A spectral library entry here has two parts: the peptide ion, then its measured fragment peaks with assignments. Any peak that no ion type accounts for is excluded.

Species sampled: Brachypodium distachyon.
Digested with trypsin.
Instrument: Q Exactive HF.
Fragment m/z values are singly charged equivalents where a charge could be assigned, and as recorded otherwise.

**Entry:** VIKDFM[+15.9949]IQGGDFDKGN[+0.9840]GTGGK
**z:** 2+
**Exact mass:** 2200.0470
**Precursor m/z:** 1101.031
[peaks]
419.225 100% (y5)
129.102 58% (y1-H2O)
719.363 42% (y8)
591.275 38% (y7)
1069.031 35% (precursor-CH4SO 2+)
456.282 30% (b4)
1210.530 27% (y13)
534.253 23% (y6)
1321.569 18% (y14-NH3)
1092.018 16% (precursor-H2O 2+)
1451.653 15% (y15)
261.155 15% (y3)
185.165 14% (a2)
362.202 13% (y4)
981.452 13% (y10)
244.129 9% (y3-NH3)
603.344 9% (b5)
863.463 8% (b7)
750.375 8% (b6)
701.365 7% (y8-H2O)
1220.586 7% (b11)
213.158 7% (b2)
1782.793 7% (b16)
391.195 6% (internal KDF)
686.385 6% (b6-CH4SO)
1338.585 5% (y14)
410.136 5% (internal DFM[+15.9949])
1153.503 5% (y12)
927.524 5% (b8-CH4SO)
401.216 4% (y5-H2O)
216.097 4% (internal GTG)
1482.687 4% (b13)
1192.502 4% (y13-H2O)
834.400 3% (y9)
845.452 3% (b7-H2O)
204.135 3% (y2)
147.112 3% (y1)
575.349 3% (a5)
523.221 3% (internal DFM[+15.9949]I)
Confidence: 99%

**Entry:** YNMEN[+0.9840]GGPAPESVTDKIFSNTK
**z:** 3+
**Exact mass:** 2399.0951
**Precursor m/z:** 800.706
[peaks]
278.114 100% (b2)
1465.755 94% (y13)
136.076 77% (imm(Y))
129.102 44% (y1-H2O)
1862.913 31% (y18)
261.088 23% (b2-NH3)
147.113 16% (y1)
1747.889 16% (y17)
409.158 14% (b3)
596.308 13% (y5)
817.431 11% (y15 2+)
449.238 11% (y4)
837.489 10% (y7)
227.103 10% (internal PE)
130.087 9% (y1-NH3)
845.939 8% (y16 2+)
1239.659 8% (y11)
1845.890 8% (y18-NH3)
120.081 7% (imm(F))
250.119 7% (a2)
987.985 7% (y19-NH3 2+)
392.130 7% (b3-NH3)
1053.566 6% (y9)
996.490 6% (y19 2+)
246.092 6% (internal NM)
375.135 5% (internal NME)
248.160 5% (y2)
169.097 5% (internal PA)
952.504 5% (y8)
283.142 5% (internal GGPA)
218.096 4% (internal NM-CO)
212.104 4% (internal GGP)
Confidence: 95%